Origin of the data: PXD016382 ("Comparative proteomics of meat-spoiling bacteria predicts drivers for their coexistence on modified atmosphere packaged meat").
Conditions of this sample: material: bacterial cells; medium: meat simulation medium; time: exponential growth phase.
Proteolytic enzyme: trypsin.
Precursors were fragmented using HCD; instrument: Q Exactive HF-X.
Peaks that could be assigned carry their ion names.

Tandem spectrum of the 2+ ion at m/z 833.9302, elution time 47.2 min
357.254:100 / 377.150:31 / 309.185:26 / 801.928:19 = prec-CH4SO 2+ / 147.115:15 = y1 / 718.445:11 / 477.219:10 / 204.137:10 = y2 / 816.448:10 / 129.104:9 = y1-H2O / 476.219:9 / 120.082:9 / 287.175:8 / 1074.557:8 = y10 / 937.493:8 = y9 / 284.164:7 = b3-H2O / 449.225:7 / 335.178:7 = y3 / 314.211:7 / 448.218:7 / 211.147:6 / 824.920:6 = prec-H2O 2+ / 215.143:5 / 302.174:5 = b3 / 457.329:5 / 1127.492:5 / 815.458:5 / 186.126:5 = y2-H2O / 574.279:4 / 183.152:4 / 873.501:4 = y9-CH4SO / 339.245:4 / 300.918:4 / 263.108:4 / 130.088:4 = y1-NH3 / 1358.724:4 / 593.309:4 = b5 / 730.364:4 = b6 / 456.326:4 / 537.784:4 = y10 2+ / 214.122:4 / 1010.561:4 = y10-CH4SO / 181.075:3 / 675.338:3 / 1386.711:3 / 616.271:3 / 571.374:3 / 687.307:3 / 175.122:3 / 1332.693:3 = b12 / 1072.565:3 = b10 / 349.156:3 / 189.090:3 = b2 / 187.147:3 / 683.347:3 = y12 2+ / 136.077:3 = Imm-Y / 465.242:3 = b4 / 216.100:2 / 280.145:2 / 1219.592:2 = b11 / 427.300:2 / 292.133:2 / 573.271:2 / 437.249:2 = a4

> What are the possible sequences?
  TSLYQHGTLAM[+15.9949]LMGK	almost certain